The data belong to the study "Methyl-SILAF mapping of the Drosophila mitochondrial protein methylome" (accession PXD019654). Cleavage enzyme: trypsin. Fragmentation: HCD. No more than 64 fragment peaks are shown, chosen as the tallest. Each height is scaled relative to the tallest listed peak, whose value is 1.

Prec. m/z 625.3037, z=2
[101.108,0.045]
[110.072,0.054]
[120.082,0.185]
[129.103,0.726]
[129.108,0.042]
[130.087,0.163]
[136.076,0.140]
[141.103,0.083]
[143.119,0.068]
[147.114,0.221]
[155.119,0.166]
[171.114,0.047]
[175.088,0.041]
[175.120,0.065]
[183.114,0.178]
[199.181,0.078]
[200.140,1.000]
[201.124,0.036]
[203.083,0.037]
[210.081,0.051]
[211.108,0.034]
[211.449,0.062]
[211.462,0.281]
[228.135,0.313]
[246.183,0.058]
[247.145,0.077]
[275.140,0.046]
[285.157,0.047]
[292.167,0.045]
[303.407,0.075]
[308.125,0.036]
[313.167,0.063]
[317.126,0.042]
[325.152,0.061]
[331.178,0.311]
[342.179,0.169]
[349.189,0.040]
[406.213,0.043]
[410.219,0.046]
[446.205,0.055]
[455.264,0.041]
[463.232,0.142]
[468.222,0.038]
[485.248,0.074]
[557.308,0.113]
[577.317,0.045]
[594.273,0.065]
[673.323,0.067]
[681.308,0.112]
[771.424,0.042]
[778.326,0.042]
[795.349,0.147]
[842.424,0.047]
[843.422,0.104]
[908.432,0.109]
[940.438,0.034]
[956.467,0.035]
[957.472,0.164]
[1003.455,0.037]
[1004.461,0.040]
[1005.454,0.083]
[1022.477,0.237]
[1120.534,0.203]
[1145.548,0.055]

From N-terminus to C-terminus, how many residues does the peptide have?
Length: 10 residues.

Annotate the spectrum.
101.108 K immonium, 129.103 y1-H2O, 130.087 y1-NH3, 147.114 y1, 200.140 a2, 211.108 b2-NH3, 228.135 b2, 317.126 NW[Oxidation] internal, 325.152 b3-NH3, 331.178 y2-H2O, 342.179 b3, 349.189 y2, 446.205 y3-NH3, 455.264 b4, 463.232 y3, 594.273 y4, 681.308 y5, 778.326 y6-NH3, 795.349 y6, 908.432 y7, 1004.461 y8-H2O, 1005.454 y8-NH3, 1022.477 y8

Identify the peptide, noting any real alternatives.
{"NINLNSMNW[Oxidation]K": 0.98}

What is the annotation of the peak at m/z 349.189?
The peak at m/z 349.189 comes from y2, that is, the last 2 residues (WK), charge 1+.

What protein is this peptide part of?
ATP synthase protein 8 (mt:ATPase8, P84345), residues 43 to 52.

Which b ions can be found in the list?
b2, b3 and b4.